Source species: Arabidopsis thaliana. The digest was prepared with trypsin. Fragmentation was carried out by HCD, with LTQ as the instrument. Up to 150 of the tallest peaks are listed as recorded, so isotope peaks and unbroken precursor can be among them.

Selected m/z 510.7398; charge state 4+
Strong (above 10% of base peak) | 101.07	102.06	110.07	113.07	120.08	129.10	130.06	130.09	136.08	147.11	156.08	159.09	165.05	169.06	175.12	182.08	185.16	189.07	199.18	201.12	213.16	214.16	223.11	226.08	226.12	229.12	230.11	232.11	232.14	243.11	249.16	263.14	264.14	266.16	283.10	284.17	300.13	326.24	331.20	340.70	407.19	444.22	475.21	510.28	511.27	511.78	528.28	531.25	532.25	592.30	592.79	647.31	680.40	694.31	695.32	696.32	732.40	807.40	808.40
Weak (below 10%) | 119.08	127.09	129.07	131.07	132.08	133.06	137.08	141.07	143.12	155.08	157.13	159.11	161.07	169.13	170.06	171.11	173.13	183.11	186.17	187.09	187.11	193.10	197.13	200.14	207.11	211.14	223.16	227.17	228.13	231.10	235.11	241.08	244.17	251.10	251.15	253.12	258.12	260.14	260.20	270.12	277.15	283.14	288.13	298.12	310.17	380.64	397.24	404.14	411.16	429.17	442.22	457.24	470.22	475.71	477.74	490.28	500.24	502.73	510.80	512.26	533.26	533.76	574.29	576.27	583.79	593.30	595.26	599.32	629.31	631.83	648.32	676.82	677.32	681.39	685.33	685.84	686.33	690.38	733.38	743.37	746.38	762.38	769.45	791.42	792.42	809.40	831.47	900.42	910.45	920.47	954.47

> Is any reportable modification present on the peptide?
No reportable modification.

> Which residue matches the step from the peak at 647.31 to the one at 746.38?
Difference 99.07, in line with valine (V) (residue mass 99.07).

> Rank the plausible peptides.
1) EGNQNQWTQAHVFTDHK - almost certain

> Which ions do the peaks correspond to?
imm(Q) (101.07) | a1 (102.06) | imm(H) (110.07) | imm(F) (120.08) | y1-H2O (129.10) | y1-NH3 (130.09) | y1 (147.11) | imm(W) (159.09) | b2-H2O (169.06) | y2-H2O (266.16) | b3-H2O (283.10) | y2 (284.17) | internal GNQ (300.13) | b4-H2O (411.16) | b4 (429.17) | y7²⁺ (442.22) | y8²⁺ (477.74) | y4 (500.24) | y9-NH3²⁺ (533.26) | y9-NH3²⁺ M+1 (533.76) | y10²⁺ (592.30) | y10²⁺ M+1 (592.79) | y10²⁺ M+2 (593.30) | y5-H2O (629.31) | y5 (647.31) | y5 M+1 (648.32) | y11-NH3²⁺ (676.82) | y11²⁺ (685.33) | y11²⁺ M+1 (685.84) | y6 (746.38)
Probable co-eluting peptide: EEYAAFYK/2 at m/z 510.74, with y2 (310.17) | y3 (457.24) | y4 (528.28) | y5 (599.32) | y6 (762.38)